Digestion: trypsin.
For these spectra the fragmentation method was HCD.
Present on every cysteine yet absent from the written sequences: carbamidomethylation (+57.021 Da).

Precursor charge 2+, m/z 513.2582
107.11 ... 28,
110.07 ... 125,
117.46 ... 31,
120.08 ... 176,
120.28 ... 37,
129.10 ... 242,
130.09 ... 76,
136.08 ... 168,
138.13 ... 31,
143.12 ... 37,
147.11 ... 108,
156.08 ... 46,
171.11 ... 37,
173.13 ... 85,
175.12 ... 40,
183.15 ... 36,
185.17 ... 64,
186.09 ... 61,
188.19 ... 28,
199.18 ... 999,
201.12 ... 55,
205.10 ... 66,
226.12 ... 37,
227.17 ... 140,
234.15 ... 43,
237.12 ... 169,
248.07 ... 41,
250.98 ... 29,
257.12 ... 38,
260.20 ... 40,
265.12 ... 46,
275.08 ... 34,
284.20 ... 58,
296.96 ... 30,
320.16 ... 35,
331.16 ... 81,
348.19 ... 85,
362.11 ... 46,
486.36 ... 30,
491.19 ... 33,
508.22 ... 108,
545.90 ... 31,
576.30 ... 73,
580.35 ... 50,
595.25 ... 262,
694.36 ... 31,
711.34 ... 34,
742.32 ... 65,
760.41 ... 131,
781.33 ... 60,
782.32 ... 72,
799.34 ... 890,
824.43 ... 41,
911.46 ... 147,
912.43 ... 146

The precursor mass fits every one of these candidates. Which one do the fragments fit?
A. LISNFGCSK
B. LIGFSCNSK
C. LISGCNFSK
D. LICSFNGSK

B fits best. Count the b and y ions that match: 5 for A, 10 for B, 5 for C and 6 for D.

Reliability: almost certain
Interpreted peaks: 120.08 [imm(F)], 129.10 [y1-H2O], 130.09 [y1-NH3], 143.12 [internal IG-CO], 147.11 [y1], 171.11 [internal IG], 199.18 [a2], 205.10 [internal GF], 227.17 [b2], 234.15 [y2], 248.07 [internal SC], 275.08 [internal CN], 284.20 [b3], 331.16 [y3-NH3], 348.19 [y3], 362.11 [internal SCN], 491.19 [y4-NH3], 508.22 [y4], 595.25 [y5], 742.32 [y6], 781.33 [y7-H2O], 799.34 [y7], 912.43 [y8]